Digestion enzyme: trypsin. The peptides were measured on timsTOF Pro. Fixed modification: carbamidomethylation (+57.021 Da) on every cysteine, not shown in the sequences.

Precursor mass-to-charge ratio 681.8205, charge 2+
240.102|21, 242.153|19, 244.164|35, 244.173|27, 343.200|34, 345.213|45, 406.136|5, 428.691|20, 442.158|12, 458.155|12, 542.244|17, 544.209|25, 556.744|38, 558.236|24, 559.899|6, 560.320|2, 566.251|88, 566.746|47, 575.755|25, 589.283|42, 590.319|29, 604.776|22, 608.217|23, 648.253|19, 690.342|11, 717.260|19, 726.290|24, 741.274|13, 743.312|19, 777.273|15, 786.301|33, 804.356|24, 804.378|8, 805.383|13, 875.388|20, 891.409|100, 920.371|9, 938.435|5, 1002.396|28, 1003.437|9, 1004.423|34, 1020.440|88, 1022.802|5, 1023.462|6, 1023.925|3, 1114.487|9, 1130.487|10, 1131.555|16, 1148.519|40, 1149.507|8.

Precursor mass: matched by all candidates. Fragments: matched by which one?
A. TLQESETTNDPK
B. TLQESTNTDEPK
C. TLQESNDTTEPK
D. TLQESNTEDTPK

TLQESNTEDTPK, option D.

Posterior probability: 99%
Peak identities:
- int(LQ), 242.153
- y2, 244.164
- b3, 343.200
- y3, 345.213
- b5-NH3, 542.244
- y10-NH3(2+), 566.251
- y5, 589.283
- y6, 690.342
- y7, 804.378
- y8, 891.409
- y9-NH3, 1003.437
- y9, 1020.440
- y10-H2O, 1130.487
- y10, 1148.519